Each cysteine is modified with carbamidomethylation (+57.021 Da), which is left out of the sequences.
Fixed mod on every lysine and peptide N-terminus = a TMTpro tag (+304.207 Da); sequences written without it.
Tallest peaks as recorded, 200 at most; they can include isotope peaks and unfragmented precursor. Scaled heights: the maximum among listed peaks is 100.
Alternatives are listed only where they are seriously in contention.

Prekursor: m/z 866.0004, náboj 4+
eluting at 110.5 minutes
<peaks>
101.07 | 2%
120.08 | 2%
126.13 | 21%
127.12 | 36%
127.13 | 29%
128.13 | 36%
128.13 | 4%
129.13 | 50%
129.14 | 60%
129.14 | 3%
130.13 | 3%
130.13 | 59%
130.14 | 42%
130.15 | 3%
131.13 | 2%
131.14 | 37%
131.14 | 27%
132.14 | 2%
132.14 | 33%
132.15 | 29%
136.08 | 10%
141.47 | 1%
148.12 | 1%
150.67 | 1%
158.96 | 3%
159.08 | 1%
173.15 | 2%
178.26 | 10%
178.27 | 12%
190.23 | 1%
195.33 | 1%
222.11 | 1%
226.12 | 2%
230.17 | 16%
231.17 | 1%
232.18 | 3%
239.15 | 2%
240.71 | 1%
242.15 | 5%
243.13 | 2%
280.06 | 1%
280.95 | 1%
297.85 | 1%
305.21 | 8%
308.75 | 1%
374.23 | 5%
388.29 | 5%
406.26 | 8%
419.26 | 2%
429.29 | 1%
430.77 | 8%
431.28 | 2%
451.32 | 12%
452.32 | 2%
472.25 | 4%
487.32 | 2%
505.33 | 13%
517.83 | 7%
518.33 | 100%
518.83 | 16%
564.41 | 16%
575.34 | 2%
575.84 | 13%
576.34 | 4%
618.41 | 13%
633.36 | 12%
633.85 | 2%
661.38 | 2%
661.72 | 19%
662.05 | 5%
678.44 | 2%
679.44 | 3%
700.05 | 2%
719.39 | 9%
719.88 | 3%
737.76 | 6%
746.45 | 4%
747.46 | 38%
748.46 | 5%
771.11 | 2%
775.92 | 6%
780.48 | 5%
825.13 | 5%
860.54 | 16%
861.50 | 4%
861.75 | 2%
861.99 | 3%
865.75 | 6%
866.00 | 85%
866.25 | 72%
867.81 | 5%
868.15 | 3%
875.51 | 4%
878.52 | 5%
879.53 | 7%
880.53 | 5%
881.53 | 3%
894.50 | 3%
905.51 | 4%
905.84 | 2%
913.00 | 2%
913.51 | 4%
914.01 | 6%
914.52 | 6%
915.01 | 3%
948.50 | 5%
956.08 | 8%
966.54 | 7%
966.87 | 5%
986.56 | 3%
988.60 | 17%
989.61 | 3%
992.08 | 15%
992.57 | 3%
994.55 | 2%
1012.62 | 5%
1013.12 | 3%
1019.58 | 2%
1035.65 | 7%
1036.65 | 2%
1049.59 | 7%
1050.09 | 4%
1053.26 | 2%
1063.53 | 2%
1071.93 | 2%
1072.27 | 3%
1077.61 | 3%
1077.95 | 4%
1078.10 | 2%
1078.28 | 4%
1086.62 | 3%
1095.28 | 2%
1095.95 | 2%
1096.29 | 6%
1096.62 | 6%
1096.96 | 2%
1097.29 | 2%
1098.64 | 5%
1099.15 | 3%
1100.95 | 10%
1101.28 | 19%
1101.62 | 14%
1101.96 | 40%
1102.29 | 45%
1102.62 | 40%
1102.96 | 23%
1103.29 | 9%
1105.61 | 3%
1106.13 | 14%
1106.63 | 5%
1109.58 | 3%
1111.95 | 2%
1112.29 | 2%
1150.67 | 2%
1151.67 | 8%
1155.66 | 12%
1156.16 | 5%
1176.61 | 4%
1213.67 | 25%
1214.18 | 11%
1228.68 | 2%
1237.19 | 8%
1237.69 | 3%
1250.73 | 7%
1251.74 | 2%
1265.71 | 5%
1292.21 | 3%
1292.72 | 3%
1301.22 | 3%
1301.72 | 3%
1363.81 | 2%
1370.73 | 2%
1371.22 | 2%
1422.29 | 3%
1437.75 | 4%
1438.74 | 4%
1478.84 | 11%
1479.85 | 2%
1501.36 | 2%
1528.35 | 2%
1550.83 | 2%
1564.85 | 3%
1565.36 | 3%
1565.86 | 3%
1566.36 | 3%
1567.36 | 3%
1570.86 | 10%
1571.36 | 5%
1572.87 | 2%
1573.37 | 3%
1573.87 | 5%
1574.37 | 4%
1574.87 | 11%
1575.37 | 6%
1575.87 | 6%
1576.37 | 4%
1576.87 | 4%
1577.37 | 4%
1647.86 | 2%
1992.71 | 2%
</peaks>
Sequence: TVLELQYVLDKLGDDDVRTDLK
How sure: very strong
Chemical formula: C136[13C]21H261N31[15N]6O48 | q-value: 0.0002 | Neutral mass: 3459.972 Da
Interpreted peaks: 518.33 y6²⁺; 866.00 prec⁴⁺; 866.25 prec⁴⁺ iso1; 129.14 reporter; 130.13 reporter; 129.13 reporter; 130.14 reporter; 747.46 b4; 131.14 reporter; 128.13 reporter; 127.12 reporter; 132.14 reporter; 132.15 reporter; 127.13 reporter; 131.14 reporter; 1213.67 b16²⁺; 126.13 reporter; 661.72 y12³⁺; 988.60 b6; 860.54 b5; 564.41 y2; 518.83 y6²⁺ iso1; 992.08 y12²⁺; 1106.13 y14²⁺; 505.33 b2; 575.84 y7²⁺; 618.41 b3; 633.36 y8²⁺; 1155.66 y15²⁺; 451.32 y1; 1214.18 b16²⁺ iso1; 1478.84 b10; 136.08 imm. Y; 719.39 y10²⁺; 1237.19 y16²⁺; 305.21 intact tag; 956.08 b11²⁺; 1151.67 b7; 406.26 b1; 1035.65 y6; 1049.59 y13²⁺; 1250.73 b8; 966.54 b20³⁺; 737.76 y14³⁺; 775.92 y11²⁺; 1156.16 y15²⁺ iso1; 966.87 b20³⁺ iso1; 1106.63 y14²⁺ iso1; 780.48 y4; 1012.62 b12²⁺; 662.05 y12³⁺ iso1; 748.46 b4 iso1; 242.15 int. LQ; 825.13 y16³⁺; 1098.64 b14²⁺; 867.81 y17³⁺; 1265.71 y8; 1050.09 y13²⁺ iso1; 861.50 prec-H2O⁴⁺; 576.34 y7²⁺ iso1; 472.25 int. DVRT; 128.13 reporter; 1437.75 y10; 905.51 y18³⁺; 719.88 y10²⁺ iso1; 1301.22 y17²⁺; 1292.21 y17-H2O²⁺; 861.99 prec-NH3⁴⁺ iso1; 1099.15 b14²⁺ iso1; 129.14 reporter; 989.61 b6 iso1; 1292.72 y17-H2O²⁺ iso1; 679.44 y3; 130.15 reporter; 992.57 y12²⁺ iso1; 130.13 reporter; 1237.69 y16²⁺ iso1; 868.15 y17³⁺ iso1; 1013.12 b12²⁺ iso1; 1422.29 y19²⁺; 894.50 b18³⁺; 1301.72 y17²⁺ iso1; 101.07 imm. Q; 1363.81 b9; 1150.67 y7; 633.85 y8²⁺ iso1; 861.75 prec-NH3⁴⁺; 452.32 y1 iso1; 1251.74 b8 iso1; 243.13 int. LE; 1550.83 y11; 1036.65 y6 iso1; 1228.68 y16-NH3²⁺; 131.13 reporter; 1528.35 y21²⁺; 905.84 y18³⁺ iso1; 487.32 b2-H2O; 1479.85 b10 iso1; 132.14 reporter; 700.05 y13³⁺

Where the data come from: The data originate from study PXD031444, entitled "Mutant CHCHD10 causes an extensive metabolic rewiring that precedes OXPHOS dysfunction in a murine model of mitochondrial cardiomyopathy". Sample from Mus musculus. The enzyme used for digestion was trypsin. Instrument: Orbitrap Fusion Lumos (fragmentation by HCD).